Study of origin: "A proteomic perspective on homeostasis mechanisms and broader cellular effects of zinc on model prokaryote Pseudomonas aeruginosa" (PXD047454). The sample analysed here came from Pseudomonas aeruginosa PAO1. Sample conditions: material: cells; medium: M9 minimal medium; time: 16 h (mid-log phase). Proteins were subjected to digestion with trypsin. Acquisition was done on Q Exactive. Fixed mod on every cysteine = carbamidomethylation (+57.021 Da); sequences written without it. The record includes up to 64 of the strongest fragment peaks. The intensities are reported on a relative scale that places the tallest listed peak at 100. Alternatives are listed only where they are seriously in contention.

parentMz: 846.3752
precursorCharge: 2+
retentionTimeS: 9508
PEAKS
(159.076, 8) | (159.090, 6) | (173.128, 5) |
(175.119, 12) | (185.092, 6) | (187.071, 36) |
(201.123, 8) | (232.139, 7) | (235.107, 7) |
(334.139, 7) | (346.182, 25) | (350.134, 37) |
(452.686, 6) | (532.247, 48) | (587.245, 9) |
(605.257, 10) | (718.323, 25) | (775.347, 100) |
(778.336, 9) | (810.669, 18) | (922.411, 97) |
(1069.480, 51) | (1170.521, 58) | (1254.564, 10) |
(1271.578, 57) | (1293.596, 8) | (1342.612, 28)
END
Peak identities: y1 at 175.119 | y2 at 232.139 | y3 at 346.182 | y5 at 532.247 | y6 at 718.323 | y7 at 775.347 | y8 at 922.411 | y9 at 1069.480 | y10 at 1170.521 | y11 at 1271.578 | y12 at 1342.612 | b2 at 187.071 | b3 at 350.134 | b6-H2O at 605.257 | a2 at 159.076 | internal YA at 235.107 | Imm-W at 159.090
Peptide candidates:
- GEYATTFFGWGENGR	0.99
Calculated monoisotopic mass: 1690.7376 Da; Mass error: -1.0 ppm; Share of listed intensity explained: 88%; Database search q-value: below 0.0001; Protein: Probable carbamoyl transferase (PA5005, Q9HUG0); Taxon: Pseudomonas aeruginosa; Measured neutral mass: 1690.736 Da; Stretches of unproven order: G1-E2, G11-E12